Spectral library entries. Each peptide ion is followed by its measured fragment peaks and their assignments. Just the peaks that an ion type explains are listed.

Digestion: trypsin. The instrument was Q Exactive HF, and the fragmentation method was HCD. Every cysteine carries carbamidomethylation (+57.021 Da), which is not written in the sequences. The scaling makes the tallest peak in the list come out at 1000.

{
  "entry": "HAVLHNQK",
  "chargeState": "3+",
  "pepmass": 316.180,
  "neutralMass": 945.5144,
  "peakList": [[84.082,1000,"imm. K-NH3"],[110.072,608,"imm. H"],[129.103,364,"y1-H2O+"],[86.097,346,"imm. L/I"],[74.061,239,"y1++"],[72.082,168,"imm. V"],[84.045,160,"imm. Q-NH3"],[209.104,135,"b2+"],[308.172,103,"b3+"],[101.072,70,"imm. Q"],[421.257,65,"b4+"],[290.162,65,"b3-H2O+"],[336.682,55,"b6++"],[87.056,54,"imm. N"],[130.087,51,"y1-NH3+"],[279.662,51,"b5++"],[147.113,39,"y1+"],[257.161,36,"y2-H2O+"],[181.109,36,"a2+"],[258.145,23,"y2-NH3+"],[389.215,23,"y3+"],[101.108,14,"imm. K"]]
}
Certainty: 95%

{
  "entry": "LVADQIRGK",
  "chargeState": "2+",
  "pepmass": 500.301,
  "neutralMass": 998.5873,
  "peakList": [[86.097,1000,"imm. L/I"],[72.082,662,"imm. V"],[787.442,551,"y7+"],[185.165,523,"a2+"],[84.082,353,"imm. K-NH3"],[129.103,277,"y1-H2O+"],[213.160,253,"b2+"],[716.406,137,"y6+"],[601.379,127,"y5+"],[84.045,123,"imm. Q-NH3"],[394.224,107,"y7++"],[101.072,78,"imm. Q"],[886.513,58,"y8+"],[88.040,48,"imm. D"],[147.113,46,"y1+"],[770.418,44,"y7-NH3+"],[112.087,40,"imm. R-NH3"],[360.237,38,"y3+"],[443.762,37,"y8++"],[130.087,36,"y1-NH3+"],[358.707,34,"y6++"],[143.118,27,"internal-VA-CO"],[242.149,27,"internal-QI"],[315.132,26,"internal-ADQ"],[343.208,25,"y3-NH3+"],[301.192,25,"y5++"],[204.134,23,"y2+"],[186.124,22,"y2-H2O+"],[244.093,20,"internal-DQ"],[171.113,19,"internal-VA"],[101.108,18,"imm. K"]]
}
Certainty: 99%

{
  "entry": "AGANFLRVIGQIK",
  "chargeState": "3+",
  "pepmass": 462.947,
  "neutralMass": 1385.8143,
  "peakList": [[658.396,1000,"y12++"],[129.103,768,"y1-H2O+"],[101.071,725,"a2+"],[120.081,650,"imm. F"],[129.066,549,"b2+"],[147.113,510,"y1+"],[260.197,482,"y2+"],[594.366,392,"y10++"],[130.086,349,"y1-NH3+"],[629.885,320,"y11++"],[445.276,174,"y4+"],[999.568,162,"b10+"],[649.884,146,"y12-NH3++"],[243.109,135,"internal-GAN"],[200.103,119,"b3+"],[585.856,116,"y10-NH3++"],[242.187,114,"y2-H2O+"],[299.173,113,"internal-IGQ"],[537.348,113,"y9++"]]
}
Certainty: 99%